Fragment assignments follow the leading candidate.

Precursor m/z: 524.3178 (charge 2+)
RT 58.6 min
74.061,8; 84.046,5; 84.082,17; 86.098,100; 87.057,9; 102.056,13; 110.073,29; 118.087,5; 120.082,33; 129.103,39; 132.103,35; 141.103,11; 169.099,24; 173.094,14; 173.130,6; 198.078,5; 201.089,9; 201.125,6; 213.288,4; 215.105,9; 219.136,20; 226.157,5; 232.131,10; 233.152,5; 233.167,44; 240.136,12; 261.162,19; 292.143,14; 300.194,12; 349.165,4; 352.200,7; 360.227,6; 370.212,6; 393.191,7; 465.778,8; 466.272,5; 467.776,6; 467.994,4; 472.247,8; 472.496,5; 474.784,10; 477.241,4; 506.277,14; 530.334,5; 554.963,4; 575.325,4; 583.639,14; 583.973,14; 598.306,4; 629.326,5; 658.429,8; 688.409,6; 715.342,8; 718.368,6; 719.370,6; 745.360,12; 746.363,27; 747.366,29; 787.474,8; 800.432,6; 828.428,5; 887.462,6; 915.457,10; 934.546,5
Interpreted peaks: 84.046 [imm. E-H2O] | 84.082 [imm. K-NH3] | 86.098 [imm. L/I] | 87.057 [imm. N] | 102.056 [imm. E] | 118.087 [y1] | 120.082 [imm. F] | 215.105 [y2-NH3] | 232.131 [y2] | 233.167 [a2] | 261.162 [b2] | 360.227 [y3] | 465.778 [b8²⁺] | 466.272 [b8²⁺ iso1] | 467.776 [y8²⁺] | 530.334 [y5] | 575.325 [b5] | 658.429 [y6] | 688.409 [b6] | 787.474 [y7] | 934.546 [y8]
Candidate: LFEKGLKNV 99%
Modified residues: none
Elemental formula: C49H82N12O13
Explained intensity: 40%
Cleavages seen: 8 of 8
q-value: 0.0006
Source protein: F-box/LRR-repeat protein 5 (FBXL5, Q9UKA1)
Position in protein: 91-99
Species: Homo sapiens
Neutral mass: 1046.621 Da
Stretches of unproven order: none

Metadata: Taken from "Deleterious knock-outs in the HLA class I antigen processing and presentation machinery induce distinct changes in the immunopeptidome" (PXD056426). Species sampled: Homo sapiens. Was there a digestion step? No, the peptides were measured without protease treatment. For these measurements the instrument was Q Exactive HF and fragmentation was done by HCD.